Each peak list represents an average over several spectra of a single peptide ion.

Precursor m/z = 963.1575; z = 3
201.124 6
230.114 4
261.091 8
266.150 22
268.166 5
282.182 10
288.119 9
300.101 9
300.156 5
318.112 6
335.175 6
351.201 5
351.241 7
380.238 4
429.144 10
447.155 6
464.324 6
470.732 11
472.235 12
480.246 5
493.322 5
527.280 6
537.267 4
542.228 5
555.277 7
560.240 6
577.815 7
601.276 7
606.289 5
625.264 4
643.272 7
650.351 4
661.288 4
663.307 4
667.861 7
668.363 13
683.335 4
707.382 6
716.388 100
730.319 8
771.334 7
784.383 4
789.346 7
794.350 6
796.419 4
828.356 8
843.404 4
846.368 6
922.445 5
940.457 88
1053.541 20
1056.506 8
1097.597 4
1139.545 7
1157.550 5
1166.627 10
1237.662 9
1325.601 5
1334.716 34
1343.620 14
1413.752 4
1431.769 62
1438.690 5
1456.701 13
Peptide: EGMELTQGPITGELPPALLPIEEHGMK
Estimated confidence: 0.99
Runners-up: none found
Chemical formula: C127H207N31O41S2
Monoisotopic mass: 2886.4507 Da
Share of listed intensity explained: 86%
Cleavages seen: 20 of 26
Order taken from the database: E1-M3, P9-I10, G12-E13, G25-K27
Ion assignments:
- 716.388: y13²⁺
- 940.457: y8
- 1431.769: y13
- 1334.716: y12
- 266.150: internal-PPA
- 1053.541: y9
- 1343.620: b13
- 1456.701: b14
- 472.235: y4
- 470.732: y8²⁺
- 1166.627: y10
- 282.182: internal-PAL
- 429.144: b4-H2O
- 288.119: internal-TGE
- 300.101: b3-H2O
- 1237.662: y11
- 828.356: b8-H2O
- 1056.506: b10
- 730.319: y6
- 261.091: internal-ME
- 643.272: b6-H2O
- 1139.545: b11-H2O
- 789.346: b7
- 771.334: b7-H2O
- 667.861: y12²⁺
- 601.276: y5
- 335.175: y3
- 527.280: y9²⁺
- 846.368: b8
- 447.155: b4
- 560.240: b5
- 707.382: y13-H2O²⁺
- 318.112: b3
- 922.445: y8-H2O
- 268.166: internal-GPI
- 1438.690: b14-H2O
- 1325.601: b13-H2O
- 1157.550: b11
- 542.228: b5-H2O
- 300.156: internal-GEL
- 606.289: internal-PIEEH
- 230.114: internal-TQ
- 843.404: y7
- 663.307: internal-PIEEHG
- 661.288: b6
- 1413.752: y13-H2O

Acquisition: Derived from Escherichia coli. Fragmentation | HCD.